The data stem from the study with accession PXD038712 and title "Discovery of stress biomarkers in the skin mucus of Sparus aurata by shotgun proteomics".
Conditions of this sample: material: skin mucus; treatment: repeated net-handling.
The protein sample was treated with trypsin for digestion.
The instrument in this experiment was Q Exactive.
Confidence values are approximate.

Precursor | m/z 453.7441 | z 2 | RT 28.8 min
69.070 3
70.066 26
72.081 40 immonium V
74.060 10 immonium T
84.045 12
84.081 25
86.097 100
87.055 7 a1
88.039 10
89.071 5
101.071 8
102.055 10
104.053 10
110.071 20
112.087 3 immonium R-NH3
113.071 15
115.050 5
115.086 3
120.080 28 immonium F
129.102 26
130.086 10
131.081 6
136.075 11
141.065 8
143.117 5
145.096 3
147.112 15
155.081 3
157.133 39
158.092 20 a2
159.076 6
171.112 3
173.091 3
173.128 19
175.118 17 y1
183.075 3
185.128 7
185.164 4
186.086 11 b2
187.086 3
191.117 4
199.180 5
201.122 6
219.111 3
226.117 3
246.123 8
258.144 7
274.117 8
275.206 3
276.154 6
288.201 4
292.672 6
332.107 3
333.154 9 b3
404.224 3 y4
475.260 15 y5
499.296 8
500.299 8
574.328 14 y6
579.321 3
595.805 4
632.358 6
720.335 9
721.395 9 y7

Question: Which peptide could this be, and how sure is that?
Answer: NAFVAAGTR (0.99)

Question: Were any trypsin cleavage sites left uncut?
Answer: No.

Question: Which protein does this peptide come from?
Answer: Calpain-1 catalytic subunit-like (LOC115565931, A0A671WT99), residues 624 to 632.